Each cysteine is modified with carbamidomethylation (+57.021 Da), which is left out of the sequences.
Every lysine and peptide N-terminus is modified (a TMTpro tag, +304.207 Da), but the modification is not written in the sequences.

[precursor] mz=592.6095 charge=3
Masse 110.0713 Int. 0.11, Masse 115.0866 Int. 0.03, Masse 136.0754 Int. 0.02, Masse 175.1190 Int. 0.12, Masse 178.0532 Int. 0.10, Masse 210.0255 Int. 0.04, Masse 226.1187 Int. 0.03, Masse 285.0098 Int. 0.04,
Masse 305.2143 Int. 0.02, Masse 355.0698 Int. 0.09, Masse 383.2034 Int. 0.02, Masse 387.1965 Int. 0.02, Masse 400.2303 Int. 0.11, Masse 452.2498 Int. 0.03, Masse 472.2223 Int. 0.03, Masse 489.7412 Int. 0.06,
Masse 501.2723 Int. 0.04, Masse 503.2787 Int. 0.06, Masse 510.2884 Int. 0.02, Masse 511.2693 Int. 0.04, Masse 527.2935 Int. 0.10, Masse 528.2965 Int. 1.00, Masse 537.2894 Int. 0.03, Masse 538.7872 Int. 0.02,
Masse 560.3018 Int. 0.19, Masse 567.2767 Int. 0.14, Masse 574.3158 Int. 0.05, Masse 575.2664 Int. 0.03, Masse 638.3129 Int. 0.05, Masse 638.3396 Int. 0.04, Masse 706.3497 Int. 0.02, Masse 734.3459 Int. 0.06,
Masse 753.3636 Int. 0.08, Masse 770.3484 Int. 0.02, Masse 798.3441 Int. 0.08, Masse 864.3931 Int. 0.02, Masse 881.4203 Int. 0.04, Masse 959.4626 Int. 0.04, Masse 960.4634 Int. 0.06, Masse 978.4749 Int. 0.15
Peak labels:
| m/z | ion |
|---|---|
| 175.12 | y1 |
| 400.23 | y3 |
| 537.29 | y4 |
| 638.34 | y5 |
| 753.36 | y6 |
| 881.42 | y7 |
| 978.47 | y8 |
| 489.74 | y8^2 |
| 452.25 | b1 |
| 567.28 | b2 |
| 638.31 | b3 |
| 798.34 | b4 |
| 383.20 | y3-NH3 |
| 864.39 | y7-NH3 |
| 960.46 | y8-H2O |
| 503.28 | b2-CH4SO |
| 574.32 | b3-CH4SO |
| 734.35 | b4-CH4SO |
| 959.46 | b6-CH4SO |
| 770.35 | a4 |
| 110.07 | immonium H |
| 305.21 | tag ion |
Peptide: M(ox)DACPQDTHPQR (99%)
Formula: C65[13C]7H115N21[15N]2O25S2 | Explained intensity: 43% | Source protein: Junctophilin-3 (Jph3, Q9ET77) | Taxon: Mus musculus

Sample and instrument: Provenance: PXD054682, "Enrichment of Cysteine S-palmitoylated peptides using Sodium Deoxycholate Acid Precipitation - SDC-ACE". Species listed for the study: Acyrthosiphon pisum and Mus musculus. Sample details: material: tissue membrane protein fraction (pooled TMT mix of six tissues); tmt channels: kidney, heart, brain, liver, brown adipose tissue, white adipose tissue (2 replicates each), tissue mixture; extract: SDC-ACE enriched de-palmitoylated peptides; method: TMTpro labelling, high pH RP fractionation, Orbitrap Exploris 480, HCD; fraction: high pH fraction 04. Proteins were cut into peptides with trypsin. How were the ions fragmented? By HCD.